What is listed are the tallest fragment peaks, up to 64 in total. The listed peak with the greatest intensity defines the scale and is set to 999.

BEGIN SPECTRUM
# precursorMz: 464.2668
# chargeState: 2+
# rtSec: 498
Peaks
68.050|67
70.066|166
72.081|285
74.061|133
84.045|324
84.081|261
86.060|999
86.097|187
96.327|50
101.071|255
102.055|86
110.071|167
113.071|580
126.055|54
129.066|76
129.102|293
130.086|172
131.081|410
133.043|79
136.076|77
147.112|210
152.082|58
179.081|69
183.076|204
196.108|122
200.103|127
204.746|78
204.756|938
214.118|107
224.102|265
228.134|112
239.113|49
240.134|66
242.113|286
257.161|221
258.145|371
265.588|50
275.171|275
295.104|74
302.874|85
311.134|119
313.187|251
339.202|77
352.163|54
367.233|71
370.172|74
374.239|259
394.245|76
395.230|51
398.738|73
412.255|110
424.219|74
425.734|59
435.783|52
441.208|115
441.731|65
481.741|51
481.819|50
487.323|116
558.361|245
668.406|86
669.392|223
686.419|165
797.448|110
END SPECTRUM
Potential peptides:
- [+42.0106]-AQQALVQK (90%)
PTMs: acetylation on the N-terminus; Share of listed intensity explained: 58%; Source protein: ATP synthase peripheral stalk subunit b, mitochondrial (Atp5pb, Q9CQQ7); Location: 155-162; Organism: Mus musculus; Measured neutral mass: 926.519 Da; Order not shown by the fragments: A1-Q2
Annotation: 72.081 (imm. V) | 84.045 (imm. Q-17) | 84.081 (imm. K-17) | 86.060 (a1) | 86.097 (imm. L/I) | 101.071 (imm. Q) | 129.102 (y1-18) | 130.086 (y1-17) | 147.112 (y1) | 200.103 (QA internal) | 214.118 (a2) | 224.102 (b2-18) | 228.134 (VQ internal) | 242.113 (b2) | 257.161 (y2-18) | 258.145 (y2-17) | 275.171 (y2) | 313.187 (QAL internal) | 352.163 (b3-18) | 370.172 (b3) | 374.239 (y3) | 412.255 (QALV internal) | 441.208 (b4) | 487.323 (y4) | 558.361 (y5) | 669.392 (y6-17) | 686.419 (y6) | 797.448 (y7-17)

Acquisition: The sample was sourced from Mus musculus. Sample details: treatment: IgG control pull-down. Cleavage enzyme: trypsin. Instrument: Q Exactive; fragmentation: HCD.